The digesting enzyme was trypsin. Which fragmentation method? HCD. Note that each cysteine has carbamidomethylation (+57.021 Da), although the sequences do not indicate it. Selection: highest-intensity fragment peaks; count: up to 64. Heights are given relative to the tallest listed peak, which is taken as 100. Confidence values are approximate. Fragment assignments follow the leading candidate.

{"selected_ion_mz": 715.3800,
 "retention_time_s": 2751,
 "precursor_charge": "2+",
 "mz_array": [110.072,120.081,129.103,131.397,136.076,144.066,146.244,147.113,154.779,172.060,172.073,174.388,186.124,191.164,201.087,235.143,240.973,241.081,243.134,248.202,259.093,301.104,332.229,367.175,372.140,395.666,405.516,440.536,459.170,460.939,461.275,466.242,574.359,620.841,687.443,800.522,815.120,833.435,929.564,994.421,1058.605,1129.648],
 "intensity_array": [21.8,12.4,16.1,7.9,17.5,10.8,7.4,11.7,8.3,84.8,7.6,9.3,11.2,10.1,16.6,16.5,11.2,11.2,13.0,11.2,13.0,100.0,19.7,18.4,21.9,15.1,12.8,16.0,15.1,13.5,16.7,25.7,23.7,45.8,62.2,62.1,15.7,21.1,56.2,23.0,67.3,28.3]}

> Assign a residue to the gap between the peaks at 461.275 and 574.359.
A gap of 113.084 fits leucine or isoleucine (L/I), residue mass 113.084.

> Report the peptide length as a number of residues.
It contains 12 residues.

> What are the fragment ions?
y1 (147.113), y3 (332.229), y4 (461.275), y5 (574.359), y6 (687.443), y7 (800.522), y8 (929.564), y9 (1058.605), y10 (1129.648), b1 (172.060), b2 (301.104), b3 (372.140), y1-H2O (129.103), y11-H2O++ (620.841), a1 (144.066), GK internal (186.124), EA internal (201.087), EE-H2O internal (241.081), EL internal (243.134), EE internal (259.093), EAEE internal (459.170)

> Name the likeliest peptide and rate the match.
(ac)-EEAEELLLEGKK
P(correct): 90%

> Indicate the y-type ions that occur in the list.
y1, y3, y4, y5, y6, y7, y8, y9 and y10.